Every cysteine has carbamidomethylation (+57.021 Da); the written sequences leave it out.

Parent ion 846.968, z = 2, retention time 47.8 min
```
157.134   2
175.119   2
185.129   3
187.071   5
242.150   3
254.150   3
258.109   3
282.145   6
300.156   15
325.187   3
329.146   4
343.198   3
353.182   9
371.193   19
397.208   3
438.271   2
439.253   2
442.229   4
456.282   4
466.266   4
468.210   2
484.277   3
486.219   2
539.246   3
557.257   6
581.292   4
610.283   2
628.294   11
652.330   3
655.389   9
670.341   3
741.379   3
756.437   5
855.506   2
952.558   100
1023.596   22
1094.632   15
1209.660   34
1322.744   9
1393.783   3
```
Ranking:
1) EGIAIDAAPVTPAQLAR (confidence 99%)
Modified residues: none
Chemical formula: C74H125N21O24
Cleavages seen: 11 of 16
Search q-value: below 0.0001
Protein match: Aspartyl/glutamyl-tRNA(Asn/Gln) amidotransferase subunit B (gatB, Q0KFG1)
Location: 364-380
Taxon: Cupriavidus necator
Precursor neutral mass: 1691.921 Da
Fragment ions: internal IA-CO = 157.134, y_1 = 175.119, internal IA = 185.129, b_2 = 187.071, internal QL = 242.150, internal DAA = 258.109, b_3-H2O = 282.145, b_3 = 300.156, a_4 = 343.198, b_4-H2O = 353.182, b_4 = 371.193, a_5 = 456.282, b_5-H2O = 466.266, b_5 = 484.277, b_6-H2O = 581.292, b_7-H2O = 652.330, y_6 = 655.389, b_7 = 670.341, b_8 = 741.379, y_7 = 756.437, y_8 = 855.506, y_9 = 952.558, y_10 = 1023.596, y_11 = 1094.632, y_12 = 1209.660, y_13 = 1322.744, y_14 = 1393.783

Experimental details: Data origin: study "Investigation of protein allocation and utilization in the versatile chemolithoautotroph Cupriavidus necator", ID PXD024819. Sample from Cupriavidus necator H16. The sample: strain: H16 (DSM 428); genome: GCA_000009285.2; material: whole cells; setting: chemostat steady state; medium: minimal medium, ammonium limitation (fructose carbon source); dilution rate: 0.25 per hour. Protein cleavage by trypsin. Measured on Q Exactive HF (HCD).